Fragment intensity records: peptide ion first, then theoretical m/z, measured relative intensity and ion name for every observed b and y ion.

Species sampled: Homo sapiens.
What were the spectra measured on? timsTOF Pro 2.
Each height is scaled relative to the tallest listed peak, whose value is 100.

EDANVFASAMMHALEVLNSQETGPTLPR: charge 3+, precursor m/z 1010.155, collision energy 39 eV
272.172 , 34 (y2);
385.256 , 53 (y3);
430.157 , 43 (b4);
486.303 , 24 (y4);
529.225 , 68 (b5);
543.283 , 47 (y10^2);
583.356 , 77 (y5);
640.378 , 100 (y6);
676.294 , 36 (b6);
706.381 , 80 (y13^2);
741.425 , 73 (y7);
744.834 , 40 (b14^2);
747.331 , 29 (b7);
770.902 , 45 (y14^2);
809.355 , 16 (b15^2);
858.890 , 52 (b16^2);
862.963 , 32 (y16^2);
870.468 , 45 (y8);
905.400 , 34 (b9);
915.432 , 6 (b17^2);
931.492 , 40 (y17^2);
997.012 , 34 (y18^2);
998.527 , 22 (y9);
1015.969 , 32 (b19^2);
1036.440 , 22 (b10);
1062.532 , 80 (y19^2);
1079.998 , 37 (b20^2);
1085.559 , 25 (y10);
1098.051 , 50 (y20^2);
1141.567 , 32 (y21^2);
1144.520 , 47 (b21^2);
1177.086 , 16 (y22^2);
1195.044 , 38 (b22^2);
1199.601 , 32 (y11);
1223.554 , 38 (b23^2);
1250.620 , 78 (y23^2);
1300.154 , 39 (y24^2);
1312.686 , 8 (y12);
1357.175 , 38 (y25^2);
1379.147 , 37 (b26^2);
1411.754 , 15 (y13);
1488.661 , 19 (b14);
1540.797 , 31 (y14)

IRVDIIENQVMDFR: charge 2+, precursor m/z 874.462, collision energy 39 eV
322.187 , 100 (y2);
484.288 , 53 (b4);
667.323 , 59 (y5);
839.499 , 47 (b7);
909.425 , 73 (y7);
1151.551 , 85 (y9);
1264.635 , 25 (y10);
1426.736 , 62 (b12)

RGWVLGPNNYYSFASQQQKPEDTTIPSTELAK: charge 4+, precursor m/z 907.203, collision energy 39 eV
373.208 , 98 (y7^2);
497.764 , 69 (b9^2);
499.278 , 65 (b4);
561.324 , 80 (y5);
579.296 , 100 (b10^2);
612.362 , 96 (b5);
648.356 , 42 (y6);
669.383 , 53 (b6);
701.359 , 60 (y13^2);
704.344 , 69 (b12^2);
745.409 , 72 (y7);
766.436 , 72 (b7);
813.397 , 26 (b14^2);
856.913 , 74 (b15^2);
858.493 , 46 (y8);
880.479 , 58 (b8);
920.942 , 60 (b16^2);
957.494 , 62 (y17^2);
959.541 , 63 (y9);
984.971 , 95 (b17^2);
994.522 , 21 (b9);
1001.010 , 71 (y18^2);
1036.529 , 50 (y19^2);
1049.000 , 54 (b18^2);
1153.579 , 100 (y21^2);
1157.585 , 49 (b10);
1175.615 , 44 (y11);
1235.111 , 79 (y22^2);
1373.664 , 22 (y24^2);
1384.657 , 9 (b24^2);
1401.711 , 10 (y13)

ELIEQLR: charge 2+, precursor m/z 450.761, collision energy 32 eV
243.134 , 10 (b2);
288.203 , 15 (y2);
416.262 , 52 (y3);
485.261 , 11 (b4);
545.304 , 70 (y4);
658.388 , 100 (y5);
771.472 , 11 (y6)

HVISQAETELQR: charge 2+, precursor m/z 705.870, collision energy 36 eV
237.135 , 48 (b2);
350.219 , 75 (b3);
437.251 , 24 (b4);
545.304 , 100 (y4);
565.309 , 80 (b5);
646.352 , 33 (y5);
765.389 , 45 (b7);
775.394 , 23 (y6);
846.432 , 30 (y7);
866.437 , 54 (b8);
974.490 , 48 (y8);
995.479 , 41 (b9);
1061.522 , 97 (y9);
1108.563 , 50 (b10);
1174.606 , 75 (y10);
1273.675 , 46 (y11)

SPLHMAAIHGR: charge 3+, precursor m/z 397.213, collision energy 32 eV
369.199 , 100 (y3);
482.283 , 65 (y4);
553.320 , 58 (y5);
624.358 , 95 (y6);
637.313 , 27 (b6);
755.398 , 59 (y7)

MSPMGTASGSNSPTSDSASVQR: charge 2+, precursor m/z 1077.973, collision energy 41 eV
303.178 , 73 (y2);
489.278 , 100 (y4);
605.242 , 54 (b6);
647.347 , 87 (y6);
676.279 , 28 (b7);
762.374 , 41 (y7);
820.333 , 51 (b9);
907.365 , 44 (b10);
1021.408 , 52 (b11);
1047.506 , 30 (y10);
1108.440 , 27 (b12);
1392.635 , 15 (y14);
1479.667 , 20 (y15);
1508.599 , 28 (b16);
1550.704 , 13 (y16)

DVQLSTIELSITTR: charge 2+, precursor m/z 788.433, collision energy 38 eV
215.103 , 45 (b2);
343.161 , 100 (b3);
377.214 , 92 (y3);
456.245 , 35 (b4);
490.298 , 51 (y4);
543.277 , 26 (b5);
577.330 , 37 (y5);
644.325 , 35 (b6);
690.414 , 54 (y6);
757.409 , 21 (b7);
819.457 , 91 (y7);
886.452 , 23 (b8);
932.541 , 32 (y8);
999.536 , 19 (b9);
1033.589 , 55 (y9);
1086.568 , 34 (b10);
1120.621 , 48 (y10);
1199.652 , 32 (b11);
1233.705 , 36 (y11);
1361.763 , 14 (y12)